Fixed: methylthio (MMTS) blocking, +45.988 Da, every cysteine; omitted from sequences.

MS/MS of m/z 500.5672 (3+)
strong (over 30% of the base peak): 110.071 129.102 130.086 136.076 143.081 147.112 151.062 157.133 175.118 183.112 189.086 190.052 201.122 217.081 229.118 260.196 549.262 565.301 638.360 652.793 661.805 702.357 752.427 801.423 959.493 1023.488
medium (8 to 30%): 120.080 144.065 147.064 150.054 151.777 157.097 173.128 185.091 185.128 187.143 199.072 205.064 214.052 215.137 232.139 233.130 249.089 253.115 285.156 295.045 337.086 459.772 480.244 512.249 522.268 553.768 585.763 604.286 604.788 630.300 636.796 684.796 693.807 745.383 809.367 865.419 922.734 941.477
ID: IDTM[Oxidation]GTYHGM[Oxidation]TLK
Confidence: confident
Other candidates: nothing close
Monoisotopic mass: 1498.6796 Da; Explained intensity: 53%; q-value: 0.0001; Organism: Homo sapiens; Neutral mass: 1498.680 Da; Order not shown by the fragments: G5-T6, G9-T11
Interpreted peaks:
  147.112 y1+
  129.102 y1-H2O+
  201.122 a2+
  130.086 y1-NH3+
  565.301 y5+
  959.493 y9-CH4SO+
  1023.488 y9+
  229.118 b2+
  136.076 imm. Y
  110.071 imm. H
  702.357 y6+
  661.805 y12-CH4SO++
  638.360 y6-CH4SO+
  801.423 y7-CH4SO+
  260.196 y2+
  693.807 y12++
  553.768 y10-CH4SO++
  865.419 y7+
  684.796 y12-H2O++
  512.249 y9++
  585.763 y10++

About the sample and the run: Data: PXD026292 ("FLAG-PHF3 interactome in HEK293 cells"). Sample origin: Homo sapiens. Sample conditions: strain: HEK293T; material: cells (anti-FLAG immunoprecipitate); time: 48 h after transfection; extract: glycine eluate, trypsin digest. Digestion enzyme: trypsin. The spectra come from Q Exactive, and fragmentation was by HCD.